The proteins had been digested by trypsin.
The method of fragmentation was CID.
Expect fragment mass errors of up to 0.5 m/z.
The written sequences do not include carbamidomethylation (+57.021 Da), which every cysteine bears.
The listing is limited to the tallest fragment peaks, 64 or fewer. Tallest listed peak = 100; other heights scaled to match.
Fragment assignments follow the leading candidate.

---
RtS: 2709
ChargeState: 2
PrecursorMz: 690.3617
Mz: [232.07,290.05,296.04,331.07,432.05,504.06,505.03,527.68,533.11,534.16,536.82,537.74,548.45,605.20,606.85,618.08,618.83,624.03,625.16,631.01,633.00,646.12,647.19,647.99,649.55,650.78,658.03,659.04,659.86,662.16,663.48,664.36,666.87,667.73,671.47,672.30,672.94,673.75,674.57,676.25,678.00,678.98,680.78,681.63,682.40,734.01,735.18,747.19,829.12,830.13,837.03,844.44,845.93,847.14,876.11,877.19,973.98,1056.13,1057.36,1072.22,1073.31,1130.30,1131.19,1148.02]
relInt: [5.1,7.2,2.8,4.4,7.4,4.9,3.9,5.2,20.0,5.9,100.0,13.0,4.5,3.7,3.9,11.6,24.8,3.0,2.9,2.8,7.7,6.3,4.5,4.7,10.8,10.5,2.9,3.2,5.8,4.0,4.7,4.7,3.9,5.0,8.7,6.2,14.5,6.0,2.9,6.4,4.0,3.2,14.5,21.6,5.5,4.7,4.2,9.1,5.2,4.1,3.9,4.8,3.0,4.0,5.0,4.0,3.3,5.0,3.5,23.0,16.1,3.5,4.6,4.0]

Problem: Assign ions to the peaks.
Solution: y2 +GR at 232.07, y3 +V at 331.07, y4 +T at 432.05, y5 +T at 533.11, y6 +I at 646.12, y7 +T at 747.19, y10 +PVE at 1072.22, y10 2+ at 536.82, y11 2+ +Y at 618.08, b5 at 504.06, b6 +E at 633.00, b8 +TI at 847.14, b8-H2O at 829.12, b11-H2O at 1130.30, y5 M+1 at 534.16, y10 M+1 at 1073.31

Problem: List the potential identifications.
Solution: {"GSYPVETITTVGR": "99%"}

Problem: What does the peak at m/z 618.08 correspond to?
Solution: Peak at m/z 618.08, assigned y11 2+: the last 11 residues (YPVETITTVGR), charge 2+.

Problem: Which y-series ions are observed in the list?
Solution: y2, y3, y4, y5, y6, y7, y10 and y11.

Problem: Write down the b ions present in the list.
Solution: b5, b6 and b8.